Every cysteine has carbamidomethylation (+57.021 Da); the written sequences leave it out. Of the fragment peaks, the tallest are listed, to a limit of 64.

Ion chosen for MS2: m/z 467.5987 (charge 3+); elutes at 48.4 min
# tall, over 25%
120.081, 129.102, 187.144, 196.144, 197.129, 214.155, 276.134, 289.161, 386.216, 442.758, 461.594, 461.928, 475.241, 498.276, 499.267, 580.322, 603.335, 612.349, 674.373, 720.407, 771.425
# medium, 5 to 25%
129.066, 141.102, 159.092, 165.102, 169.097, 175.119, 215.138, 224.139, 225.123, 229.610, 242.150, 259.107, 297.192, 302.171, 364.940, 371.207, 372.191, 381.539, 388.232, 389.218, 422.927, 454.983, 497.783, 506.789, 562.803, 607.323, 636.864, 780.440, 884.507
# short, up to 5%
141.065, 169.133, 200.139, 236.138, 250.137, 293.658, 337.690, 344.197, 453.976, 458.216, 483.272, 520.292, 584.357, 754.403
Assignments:
ion	m/z
y7	771.43
y7++	386.22
y4	475.24
imm. F	120.08
precursor-NH3+++	461.93
precursor-H2O+++	461.59
b4-H2O	499.27
y8++	442.76
y10++	580.32
y5	603.34
y6	674.37
a2	214.16
y9-NH3++	498.28
b5-H2O	612.35
y8	884.51
b2-H2O	224.14
b3	389.22
y5++	302.17
y9++	506.79
y9-H2O++	497.78
b3-NH3	372.19
b7-H2O	780.44
b2	242.15
b3-H2O	371.21
y4-NH3++	229.61
y11++	636.86
b2-NH3	225.12
y6++	337.69
y4-NH3	458.22
y5-NH3++	293.66
y7-NH3	754.40
Peptide call: QLFQLPAKKNVD
Certainty: 0.90
Mods: none; Precursor error: -5.8 ppm; Explained intensity: 65%; Protein match: Mortality factor 4-like protein 2 (MORF4L2, Q15014); Order not shown by the fragments: K9-D12

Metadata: The biological source of the sample is Homo sapiens. Fragmentation type: HCD.